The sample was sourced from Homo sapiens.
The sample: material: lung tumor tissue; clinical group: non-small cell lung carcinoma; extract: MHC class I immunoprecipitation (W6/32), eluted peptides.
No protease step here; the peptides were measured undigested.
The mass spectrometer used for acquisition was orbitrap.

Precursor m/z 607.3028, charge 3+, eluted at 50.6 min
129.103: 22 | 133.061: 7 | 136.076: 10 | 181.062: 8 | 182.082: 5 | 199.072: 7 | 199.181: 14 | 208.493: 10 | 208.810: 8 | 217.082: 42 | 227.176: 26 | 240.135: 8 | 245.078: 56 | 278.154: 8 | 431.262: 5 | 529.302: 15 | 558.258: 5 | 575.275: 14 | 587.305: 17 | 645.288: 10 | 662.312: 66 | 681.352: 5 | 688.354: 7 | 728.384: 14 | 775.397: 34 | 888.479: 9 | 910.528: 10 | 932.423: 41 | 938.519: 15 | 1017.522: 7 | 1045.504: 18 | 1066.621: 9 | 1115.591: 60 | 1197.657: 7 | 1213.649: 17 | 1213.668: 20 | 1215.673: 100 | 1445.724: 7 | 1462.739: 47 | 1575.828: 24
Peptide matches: {"DEITSEKEIISKEQGN": 0.99}
PTMs: none | Chemical formula: C75H126N20O32 | Bonds covered: 9 of 15 | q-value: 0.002 | Taxon: Homo sapiens | Precursor neutral mass: 1818.887 Da | Residues the ladder does not order: D1-E2, S5-K7, K12-G15
Explained peaks: y1 133.061, int II-CO 199.181, a2 217.082, int II 227.176, b2 245.078, y5-NH3 558.258, y5 575.275, y6-NH3 645.288, y6 662.312, y12²⁺ 681.352, y7 775.397, y8 888.479, b8 932.423, y9 1017.522, b9 1045.504, y13-NH3 1445.724, y13 1462.739, y14 1575.828